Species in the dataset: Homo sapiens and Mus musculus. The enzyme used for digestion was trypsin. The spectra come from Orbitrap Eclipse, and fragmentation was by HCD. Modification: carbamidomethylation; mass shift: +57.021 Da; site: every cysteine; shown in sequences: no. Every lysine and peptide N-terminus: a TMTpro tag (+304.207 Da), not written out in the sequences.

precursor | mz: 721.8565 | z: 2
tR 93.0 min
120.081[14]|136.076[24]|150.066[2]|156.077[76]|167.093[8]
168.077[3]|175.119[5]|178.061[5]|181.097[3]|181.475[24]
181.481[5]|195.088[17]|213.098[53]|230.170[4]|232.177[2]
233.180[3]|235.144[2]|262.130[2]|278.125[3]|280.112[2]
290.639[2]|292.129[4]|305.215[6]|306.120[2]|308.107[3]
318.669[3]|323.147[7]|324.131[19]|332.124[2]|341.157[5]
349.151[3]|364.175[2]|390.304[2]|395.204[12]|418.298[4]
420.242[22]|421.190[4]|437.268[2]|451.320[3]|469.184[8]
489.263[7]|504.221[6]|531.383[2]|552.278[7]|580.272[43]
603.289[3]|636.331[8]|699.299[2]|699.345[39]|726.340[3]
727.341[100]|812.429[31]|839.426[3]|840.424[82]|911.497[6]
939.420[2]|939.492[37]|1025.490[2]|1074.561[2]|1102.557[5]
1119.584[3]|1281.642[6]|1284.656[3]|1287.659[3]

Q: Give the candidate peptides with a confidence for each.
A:
* DCFIVYQGH | 99%

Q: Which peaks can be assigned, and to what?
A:
- 120.081: immonium F
- 136.076: immonium Y
- 156.077: y1
- 195.088: y2-H2O
- 213.098: y2
- 280.112: int(CF-CO)
- 292.129: int(YQ)
- 305.215: tag ion
- 308.107: int(CF)
- 323.147: y3-H2O
- 324.131: y3-NH3
- 341.157: y3
- 349.151: int(YQG)
- 420.242: b1
- 421.190: int(CFI)
- 504.221: y4
- 552.278: a2
- 580.272: b2
- 603.289: y5
- 699.345: a3
- 727.341: b3
- 812.429: a4
- 840.424: b4
- 911.497: a5
- 939.492: b5
- 1074.561: a6
- 1102.557: b6

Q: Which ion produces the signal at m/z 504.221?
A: m/z 504.221 represents y4, namely the last 4 residues (YQGH), charge 1+.

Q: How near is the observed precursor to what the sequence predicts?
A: Calculated m/z 721.8565 implies an error of 0.0 ppm.

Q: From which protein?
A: NADH-ubiquinone oxidoreductase 75 kDa subunit, mitochondrial (Ndufs1, Q91VD9, Mus musculus), residues 563 to 571.

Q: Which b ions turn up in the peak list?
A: b1, b2, b3, b4, b5 and b6.